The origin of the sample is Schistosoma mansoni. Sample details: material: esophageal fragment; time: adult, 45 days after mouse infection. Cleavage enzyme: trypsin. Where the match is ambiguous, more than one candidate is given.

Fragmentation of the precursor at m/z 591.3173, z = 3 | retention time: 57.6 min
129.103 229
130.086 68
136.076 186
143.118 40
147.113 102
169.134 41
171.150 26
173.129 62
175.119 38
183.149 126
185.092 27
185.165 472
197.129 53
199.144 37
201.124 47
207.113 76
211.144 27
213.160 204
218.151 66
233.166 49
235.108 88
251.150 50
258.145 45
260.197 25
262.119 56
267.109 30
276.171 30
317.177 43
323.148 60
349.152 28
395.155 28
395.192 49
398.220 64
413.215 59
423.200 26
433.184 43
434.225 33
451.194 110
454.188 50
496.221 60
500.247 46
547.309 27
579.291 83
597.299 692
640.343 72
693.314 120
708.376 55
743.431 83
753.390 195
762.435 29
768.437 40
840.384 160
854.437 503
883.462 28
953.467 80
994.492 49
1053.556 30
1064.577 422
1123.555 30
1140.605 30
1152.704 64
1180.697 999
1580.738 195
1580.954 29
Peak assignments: y1 +K (147.113) | y3 +HE (413.215) | y3 2+ (207.113) | y4 +S (500.247) | y5 +P (597.299) | y7 +GV (753.390) | y8 +T (854.437) | y10 +PI (1064.577) | b2 +VL (213.160) | b6 (708.376) | y1-H2O (129.103) | y1-NH3 (130.086) | y2-H2O (258.145) | y5-H2O (579.291) | a2 (185.165) | internal VP-CO (169.134) | internal PI-CO (183.149) | internal PS (185.092) | internal VP (197.129) | internal PI (211.144) | internal FS (235.108) | internal FN (262.119) | internal HE (267.109) | internal SFN (349.152) | internal PSHE (451.194) | internal FSFN (496.221)
Proposed sequence: VLFSFNPITGVPSHEK, 0.99
Modified residues: none
Calculated mass: 1770.9305 Da
Mass error: -0.2 ppm
Share of listed intensity explained: 56%
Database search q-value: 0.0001
Taxon: Schistosoma mansoni
Precursor neutral mass: 1770.930 Da
Further peaks fit a co-eluting peptide: GHQMPAAFLVVASGLDKHGLDAK, 4+, precursor 591.32. Ions: y2 (218.151) | b3 (323.148) | b4 (454.188) | y6 (640.343) | b7 (693.314) | y7 (768.437) | b8 (840.384) | y8 (883.462) | b9 (953.467) | y11 (1140.605)